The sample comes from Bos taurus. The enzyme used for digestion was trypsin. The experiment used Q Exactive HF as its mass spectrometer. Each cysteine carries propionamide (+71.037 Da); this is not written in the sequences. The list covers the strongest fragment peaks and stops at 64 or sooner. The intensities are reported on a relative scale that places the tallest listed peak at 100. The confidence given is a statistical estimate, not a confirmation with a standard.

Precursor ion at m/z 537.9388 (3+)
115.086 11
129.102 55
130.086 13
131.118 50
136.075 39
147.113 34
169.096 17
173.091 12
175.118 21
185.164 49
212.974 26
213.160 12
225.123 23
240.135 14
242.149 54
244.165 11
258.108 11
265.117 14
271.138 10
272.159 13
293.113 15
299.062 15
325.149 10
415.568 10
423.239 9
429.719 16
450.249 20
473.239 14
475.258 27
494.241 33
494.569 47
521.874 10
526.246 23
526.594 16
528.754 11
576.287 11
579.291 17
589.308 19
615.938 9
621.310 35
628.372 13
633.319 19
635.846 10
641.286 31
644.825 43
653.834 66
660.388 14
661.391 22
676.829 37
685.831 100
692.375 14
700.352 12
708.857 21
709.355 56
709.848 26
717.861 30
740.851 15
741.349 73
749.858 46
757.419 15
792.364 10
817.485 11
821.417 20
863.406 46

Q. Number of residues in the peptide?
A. Number of residues: 12.

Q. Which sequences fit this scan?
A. IQEYEKELEKM(+15.99)R
Posterior probability: 99%

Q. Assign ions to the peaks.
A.
  136.075 imm Y
  175.118 y1
  225.123 b2-NH3
  242.149 b2
  450.249 y3
  475.258 y7²⁺
  579.291 y4
  621.310 y9²⁺
  628.372 y5-CH4SO
  653.834 y10-CH4SO²⁺
  676.829 y10-H2O²⁺
  685.831 y10²⁺
  692.375 y5
  717.861 y11-CH4SO²⁺
  740.851 y11-H2O²⁺
  741.349 y11-NH3²⁺
  749.858 y11²⁺
  757.419 y6-CH4SO
  821.417 y6

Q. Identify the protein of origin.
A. ATP synthase peripheral stalk subunit d, mitochondrial (ATP5PD, P13620), residues 112 to 123.